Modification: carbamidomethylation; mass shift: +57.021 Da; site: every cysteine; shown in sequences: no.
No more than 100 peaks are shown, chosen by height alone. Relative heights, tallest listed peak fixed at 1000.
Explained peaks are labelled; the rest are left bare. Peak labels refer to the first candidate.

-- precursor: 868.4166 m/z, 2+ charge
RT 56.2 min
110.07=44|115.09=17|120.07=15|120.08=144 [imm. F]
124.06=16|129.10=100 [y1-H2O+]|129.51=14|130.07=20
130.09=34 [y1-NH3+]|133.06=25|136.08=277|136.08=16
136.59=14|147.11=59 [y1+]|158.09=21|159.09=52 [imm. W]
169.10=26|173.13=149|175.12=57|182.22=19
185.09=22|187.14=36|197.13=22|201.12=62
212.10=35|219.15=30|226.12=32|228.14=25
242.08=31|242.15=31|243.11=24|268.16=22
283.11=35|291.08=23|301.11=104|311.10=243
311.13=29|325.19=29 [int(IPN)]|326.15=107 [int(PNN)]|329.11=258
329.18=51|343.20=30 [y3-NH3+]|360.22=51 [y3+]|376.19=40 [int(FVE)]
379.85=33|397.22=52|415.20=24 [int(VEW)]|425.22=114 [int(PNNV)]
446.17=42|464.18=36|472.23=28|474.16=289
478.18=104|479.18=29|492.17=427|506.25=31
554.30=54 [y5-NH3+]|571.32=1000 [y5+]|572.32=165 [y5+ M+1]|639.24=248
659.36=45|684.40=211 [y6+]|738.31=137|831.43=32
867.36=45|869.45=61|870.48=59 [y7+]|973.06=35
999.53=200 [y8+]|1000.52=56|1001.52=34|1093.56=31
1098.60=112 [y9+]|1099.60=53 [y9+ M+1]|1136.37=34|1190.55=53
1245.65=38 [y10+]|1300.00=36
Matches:
* [Acetyl]-NSSCFVEWIPNNVK [almost certain, 99%]
Molecular formula: C77H114N20O24S | Bonds covered: 8 of 13 | Organism: Homo sapiens

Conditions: The biological material was derived from Homo sapiens. Cleaved with trypsin. The peptide ions were fragmented by HCD.